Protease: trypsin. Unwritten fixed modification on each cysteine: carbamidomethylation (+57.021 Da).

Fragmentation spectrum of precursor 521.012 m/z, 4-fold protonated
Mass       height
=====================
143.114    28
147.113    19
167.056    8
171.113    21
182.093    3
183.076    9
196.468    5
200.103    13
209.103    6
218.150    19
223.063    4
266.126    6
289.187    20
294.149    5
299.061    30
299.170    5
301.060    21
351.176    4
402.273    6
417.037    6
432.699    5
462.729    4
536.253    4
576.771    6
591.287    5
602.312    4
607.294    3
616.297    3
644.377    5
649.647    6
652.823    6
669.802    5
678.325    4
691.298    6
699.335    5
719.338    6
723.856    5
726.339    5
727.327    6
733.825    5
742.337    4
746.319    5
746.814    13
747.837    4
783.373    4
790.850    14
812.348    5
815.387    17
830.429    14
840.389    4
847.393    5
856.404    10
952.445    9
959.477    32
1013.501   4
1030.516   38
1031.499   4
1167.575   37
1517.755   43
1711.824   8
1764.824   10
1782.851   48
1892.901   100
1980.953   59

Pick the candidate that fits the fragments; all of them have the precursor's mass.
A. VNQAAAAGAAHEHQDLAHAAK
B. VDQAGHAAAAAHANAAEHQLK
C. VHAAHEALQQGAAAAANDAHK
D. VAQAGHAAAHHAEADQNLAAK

D = VAQAGHAAAHHAEADQNLAAK. Totals of matched b and y ions: 3 for A, 2 for B, 3 for C and 21 for D.

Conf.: very strong
Fragment ions:
  1892.90 y(19)-H2O
  1782.85 y(18)
  1517.76 y(15)
  1030.52 y(10)
  1167.58 y(11)
  959.48 y(9)
  171.11 b(2)
  289.19 y(3)
  147.11 y(1)
  218.15 y(2)
  830.43 y(8)
  200.10 int. AQ
  1764.82 y(18)-H2O
  856.40 y(17)++
  1711.82 y(17)
  719.34 b(15)++
  402.27 y(4)
  266.13 int. AGH
  652.82 y(12)++
  209.10 int. HA
  723.86 y(14)++
  299.17 b(3)
  644.38 y(6)
  840.39 b(17)++
  1013.50 y(10)-NH3
  783.37 b(16)++
  351.18 b(11)+++